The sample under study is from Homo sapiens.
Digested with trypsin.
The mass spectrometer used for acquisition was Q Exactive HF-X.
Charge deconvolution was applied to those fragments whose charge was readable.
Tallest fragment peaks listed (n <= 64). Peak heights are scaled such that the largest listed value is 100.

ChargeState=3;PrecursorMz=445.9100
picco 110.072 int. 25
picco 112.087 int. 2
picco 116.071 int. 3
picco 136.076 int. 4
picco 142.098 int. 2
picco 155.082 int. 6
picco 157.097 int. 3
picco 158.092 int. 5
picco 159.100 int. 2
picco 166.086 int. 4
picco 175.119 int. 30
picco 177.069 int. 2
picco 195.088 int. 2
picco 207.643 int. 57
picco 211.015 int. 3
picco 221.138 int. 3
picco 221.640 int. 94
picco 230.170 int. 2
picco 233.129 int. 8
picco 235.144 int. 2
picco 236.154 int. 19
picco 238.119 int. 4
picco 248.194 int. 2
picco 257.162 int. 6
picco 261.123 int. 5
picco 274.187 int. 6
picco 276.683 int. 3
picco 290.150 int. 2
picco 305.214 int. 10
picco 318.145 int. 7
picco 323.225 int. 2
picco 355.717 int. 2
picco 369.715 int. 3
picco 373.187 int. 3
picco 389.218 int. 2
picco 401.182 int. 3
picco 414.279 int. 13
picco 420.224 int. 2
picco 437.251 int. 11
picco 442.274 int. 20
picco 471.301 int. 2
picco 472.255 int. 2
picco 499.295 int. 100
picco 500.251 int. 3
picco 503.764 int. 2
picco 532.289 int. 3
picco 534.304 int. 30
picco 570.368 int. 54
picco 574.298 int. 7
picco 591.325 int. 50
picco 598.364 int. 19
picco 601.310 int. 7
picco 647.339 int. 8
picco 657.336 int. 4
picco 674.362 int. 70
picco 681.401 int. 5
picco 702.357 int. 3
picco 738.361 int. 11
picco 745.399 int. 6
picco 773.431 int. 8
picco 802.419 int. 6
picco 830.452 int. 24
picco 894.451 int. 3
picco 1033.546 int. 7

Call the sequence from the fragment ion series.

The precursor at m/z 445.9100 with charge 3+ has a neutral mass of 1334.708 Da.

y series from the C-terminal end, starting value H2O + H+ (19.018):
y1 175.119: +156.101 = R
y2 274.187: +99.068 = V
y3 437.251: +163.064 = Y
y4 534.304: +97.053 = P
y5 591.325: +57.021 = G
y6 738.361: +147.036 = M(+15.99)
y 894.451: +156.090 = a gap that could be R, or G + V
Remainder from the last y ion to MH+: 441.26 = H with the terminal +304.21

b ions in order from the N-terminus, measured from a proton (1.007):
b1 442.274: +441.267 = H with the terminal +304.21
b2 499.295: +57.021 = G
b3 598.364: +99.069 = V
b4 745.399: +147.035 = M(+15.99)
b5 802.419: +57.020 = G

Match = [TMTpro]-HGVM[Oxidation]GPYVR, mass (calc.) = 1334.709 Da.

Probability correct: 99%
Fragment matches:
* 175.119 = y1
* 274.187 = y2
* 437.251 = y3
* 534.304 = y4
* 591.325 = y5
* 738.361 = y6
* 894.451 = y8
* 442.274 = b1
* 221.640 = b1 2+
* 499.295 = b2
* 598.364 = b3
* 745.399 = b4
* 802.419 = b5
* 158.092 = y1-NH3
* 257.162 = y2-NH3
* 420.224 = y3-NH3
* 574.298 = y5-NH3
* 674.362 = y6-CH4SO
* 773.431 = y7-CH4SO
* 830.452 = y8-CH4SO
* 681.401 = b4-CH4SO
* 414.279 = a1
* 471.301 = a2
* 570.368 = a3
* 155.082 = int GP
* 157.097 = int GV
* 233.129 = int PY-CO
* 261.123 = int PY
* 318.145 = int GPY
* 110.072 = H immonium
* 112.087 = R-NH3 immonium
* 136.076 = Y immonium
* 305.214 = cleaved tag